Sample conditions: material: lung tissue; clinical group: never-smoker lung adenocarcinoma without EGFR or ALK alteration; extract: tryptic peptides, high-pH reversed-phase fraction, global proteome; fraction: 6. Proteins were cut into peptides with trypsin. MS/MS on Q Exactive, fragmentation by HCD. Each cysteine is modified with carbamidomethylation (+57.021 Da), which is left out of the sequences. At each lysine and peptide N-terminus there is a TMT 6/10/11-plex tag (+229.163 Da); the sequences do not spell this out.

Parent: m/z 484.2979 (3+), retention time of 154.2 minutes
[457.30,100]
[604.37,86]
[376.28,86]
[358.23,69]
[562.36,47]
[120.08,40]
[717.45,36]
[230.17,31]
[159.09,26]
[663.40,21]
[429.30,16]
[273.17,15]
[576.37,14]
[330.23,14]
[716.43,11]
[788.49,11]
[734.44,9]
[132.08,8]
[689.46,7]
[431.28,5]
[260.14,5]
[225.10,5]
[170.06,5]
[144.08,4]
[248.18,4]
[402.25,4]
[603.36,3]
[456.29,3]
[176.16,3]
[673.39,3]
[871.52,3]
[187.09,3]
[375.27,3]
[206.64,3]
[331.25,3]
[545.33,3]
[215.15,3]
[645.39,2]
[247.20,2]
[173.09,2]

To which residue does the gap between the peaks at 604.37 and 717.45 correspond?
Gap: 113.08 | Match: leucine or isoleucine (L/I) | Residue mass: 113.08

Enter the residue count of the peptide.
The peptide has 8 residues.

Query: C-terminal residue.
Lysine, written K.

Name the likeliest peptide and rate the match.
* QVFLATWK [firm, 99%]

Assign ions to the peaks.
376.28 is y1 | 562.36 is y2 | 663.40 is y3 | 734.44 is y4 | 358.23 is b1 | 457.30 is b2 | 604.37 is b3 | 717.45 is b4 | 788.49 is b5 | 545.33 is y2-NH3 | 273.17 is y2-NH3^2 | 645.39 is y3-H2O | 716.43 is y4-H2O | 871.52 is b6-H2O | 330.23 is a1 | 429.30 is a2 | 576.37 is a3 | 689.46 is a4 | 173.09 is internal AT | 120.08 is immonium F | 159.09 is immonium W | 230.17 is tag ion